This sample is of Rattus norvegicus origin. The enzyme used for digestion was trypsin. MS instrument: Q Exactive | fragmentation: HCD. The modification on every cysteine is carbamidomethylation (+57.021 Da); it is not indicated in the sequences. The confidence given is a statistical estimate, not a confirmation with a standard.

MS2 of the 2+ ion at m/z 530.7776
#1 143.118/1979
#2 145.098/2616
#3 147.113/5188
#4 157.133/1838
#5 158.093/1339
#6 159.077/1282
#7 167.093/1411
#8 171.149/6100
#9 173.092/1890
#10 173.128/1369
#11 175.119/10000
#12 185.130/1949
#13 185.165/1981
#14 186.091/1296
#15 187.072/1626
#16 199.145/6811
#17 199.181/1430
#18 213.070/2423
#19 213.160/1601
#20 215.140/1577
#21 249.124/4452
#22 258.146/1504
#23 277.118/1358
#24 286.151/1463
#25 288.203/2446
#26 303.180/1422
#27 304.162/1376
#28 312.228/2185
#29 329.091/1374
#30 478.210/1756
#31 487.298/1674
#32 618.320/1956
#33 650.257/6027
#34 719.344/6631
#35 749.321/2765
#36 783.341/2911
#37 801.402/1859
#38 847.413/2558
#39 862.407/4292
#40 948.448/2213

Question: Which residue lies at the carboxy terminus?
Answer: K, lysine.

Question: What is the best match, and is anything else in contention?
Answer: VVLVGDGGCGK [confident]

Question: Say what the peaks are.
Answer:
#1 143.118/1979 unknown
#2 145.098/2616 unknown
#3 147.113/5188 y1
#4 157.133/1838 unknown
#5 158.093/1339 unknown
#6 159.077/1282 unknown
#7 167.093/1411 unknown
#8 171.149/6100 a2
#9 173.092/1890 unknown
#10 173.128/1369 unknown
#11 175.119/10000 unknown
#12 185.130/1949 unknown
#13 185.165/1981 unknown
#14 186.091/1296 unknown
#15 187.072/1626 unknown
#16 199.145/6811 b2
#17 199.181/1430 unknown
#18 213.070/2423 unknown
#19 213.160/1601 unknown
#20 215.140/1577 unknown
#21 249.124/4452 unknown
#22 258.146/1504 unknown
#23 277.118/1358 unknown
#24 286.151/1463 unknown
#25 288.203/2446 unknown
#26 303.180/1422 unknown
#27 304.162/1376 unknown
#28 312.228/2185 b3
#29 329.091/1374 unknown
#30 478.210/1756 y5
#31 487.298/1674 unknown
#32 618.320/1956 unknown
#33 650.257/6027 y7
#34 719.344/6631 unknown
#35 749.321/2765 y8
#36 783.341/2911 unknown
#37 801.402/1859 unknown
#38 847.413/2558 unknown
#39 862.407/4292 y9
#40 948.448/2213 unknown

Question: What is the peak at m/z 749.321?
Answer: The signal at m/z 749.321 is annotated y8: the last 8 residues (VGDGGCGK), charge 1+.

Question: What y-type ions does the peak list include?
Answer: y1, y5, y7, y8 and y9.